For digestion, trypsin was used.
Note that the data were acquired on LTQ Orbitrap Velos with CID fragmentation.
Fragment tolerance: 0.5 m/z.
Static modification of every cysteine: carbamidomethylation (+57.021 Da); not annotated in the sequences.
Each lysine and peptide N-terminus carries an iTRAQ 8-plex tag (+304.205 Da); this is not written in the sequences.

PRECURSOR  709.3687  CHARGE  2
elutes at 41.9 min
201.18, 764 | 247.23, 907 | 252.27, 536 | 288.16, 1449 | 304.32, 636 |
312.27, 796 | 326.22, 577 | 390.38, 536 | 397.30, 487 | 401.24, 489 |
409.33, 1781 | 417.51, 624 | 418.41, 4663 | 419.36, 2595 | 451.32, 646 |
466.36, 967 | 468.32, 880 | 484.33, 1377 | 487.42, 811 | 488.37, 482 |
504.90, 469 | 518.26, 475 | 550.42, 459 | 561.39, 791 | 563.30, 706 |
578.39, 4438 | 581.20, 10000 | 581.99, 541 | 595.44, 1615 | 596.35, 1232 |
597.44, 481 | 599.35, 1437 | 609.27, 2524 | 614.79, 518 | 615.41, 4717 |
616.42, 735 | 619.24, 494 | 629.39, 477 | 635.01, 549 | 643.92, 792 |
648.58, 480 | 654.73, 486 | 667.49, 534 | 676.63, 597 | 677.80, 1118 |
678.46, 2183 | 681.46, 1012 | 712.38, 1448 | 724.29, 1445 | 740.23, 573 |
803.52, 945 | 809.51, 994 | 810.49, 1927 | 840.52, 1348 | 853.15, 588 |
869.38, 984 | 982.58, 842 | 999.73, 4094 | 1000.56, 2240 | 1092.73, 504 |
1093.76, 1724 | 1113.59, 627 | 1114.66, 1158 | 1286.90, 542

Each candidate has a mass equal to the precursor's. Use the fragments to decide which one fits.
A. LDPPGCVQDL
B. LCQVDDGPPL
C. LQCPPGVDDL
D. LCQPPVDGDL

LCQPPVDGDL (D).

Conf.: near certain, 99%
Ion assignments: 615.41 = y6, 418.41 = b1, 578.39 = b2, 999.73 = b6, 1000.56 = y9, 678.46 = a3, 712.38 = y7, 840.52 = y8, 1114.66 = b7, 803.52 = b4, 247.23 = y2, 982.58 = y9-H2O or b6-NH3, 561.39 = b2-NH3, 616.42 = y6 iso1, 304.32 = y3, 390.38 = a1, 401.24 = y4-H2O, 518.26 = y5, 550.42 = a2